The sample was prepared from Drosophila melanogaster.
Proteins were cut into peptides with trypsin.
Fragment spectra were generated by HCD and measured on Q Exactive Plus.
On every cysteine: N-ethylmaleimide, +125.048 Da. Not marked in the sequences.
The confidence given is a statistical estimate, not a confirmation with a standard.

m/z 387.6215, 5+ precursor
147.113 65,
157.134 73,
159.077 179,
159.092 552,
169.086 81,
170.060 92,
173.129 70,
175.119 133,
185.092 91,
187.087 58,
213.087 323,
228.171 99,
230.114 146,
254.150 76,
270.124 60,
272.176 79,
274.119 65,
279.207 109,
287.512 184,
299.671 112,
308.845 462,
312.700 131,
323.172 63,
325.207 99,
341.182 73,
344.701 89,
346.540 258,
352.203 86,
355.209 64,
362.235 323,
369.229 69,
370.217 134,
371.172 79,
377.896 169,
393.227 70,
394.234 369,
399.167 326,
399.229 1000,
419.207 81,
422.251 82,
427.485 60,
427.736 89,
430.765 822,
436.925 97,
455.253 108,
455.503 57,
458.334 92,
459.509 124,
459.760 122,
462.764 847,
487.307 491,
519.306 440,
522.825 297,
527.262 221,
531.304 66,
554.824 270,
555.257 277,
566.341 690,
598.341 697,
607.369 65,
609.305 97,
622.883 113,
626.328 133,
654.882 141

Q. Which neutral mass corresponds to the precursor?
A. The expression (m/z − 1.00728) × 5 evaluates to 1933.071 Da.

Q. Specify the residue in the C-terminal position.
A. Residue: arginine (R).

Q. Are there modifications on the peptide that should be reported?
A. Yes, list oxidation on M15.

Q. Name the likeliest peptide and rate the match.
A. {"VKPDWISAIHVLRPM(ox)R": "99%"}

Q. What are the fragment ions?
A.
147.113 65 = none,
157.134 73 = none,
159.077 179 = int SA,
159.092 552 = immonium W,
169.086 81 = none,
170.060 92 = none,
173.129 70 = none,
175.119 133 = y_1+,
185.092 91 = int PD-CO,
187.087 58 = none,
213.087 323 = int PD,
228.171 99 = b_2+,
230.114 146 = none,
254.150 76 = none,
270.124 60 = none,
272.176 79 = none,
274.119 65 = none,
279.207 109 = none,
287.512 184 = none,
299.671 112 = none,
308.845 462 = y_7+++,
312.700 131 = y_5-CH4SO++,
323.172 63 = none,
325.207 99 = none,
341.182 73 = int KPD,
344.701 89 = y_5++,
346.540 258 = y_8+++,
352.203 86 = none,
355.209 64 = y_3-CH4SO+,
362.235 323 = y_6-CH4SO++,
369.229 69 = none,
370.217 134 = none,
371.172 79 = none,
377.896 169 = none,
393.227 70 = none,
394.234 369 = y_6++,
399.167 326 = int PDW,
399.229 1000 = y_10+++,
419.207 81 = y_3+,
422.251 82 = none,
427.485 60 = none,
427.736 89 = none,
430.765 822 = y_7-CH4SO++,
436.925 97 = y_11+++,
455.253 108 = none,
455.503 57 = none,
458.334 92 = none,
459.509 124 = none,
459.760 122 = none,
462.764 847 = y_7++,
487.307 491 = y_8-CH4SO++,
519.306 440 = y_8++,
522.825 297 = y_9-CH4SO++,
527.262 221 = int KPDW,
531.304 66 = none,
554.824 270 = y_9++,
555.257 277 = none,
566.341 690 = y_10-CH4SO++,
598.341 697 = y_10++,
607.369 65 = none,
609.305 97 = b_5-NH3+,
622.883 113 = y_11-CH4SO++,
626.328 133 = b_5+,
654.882 141 = y_11++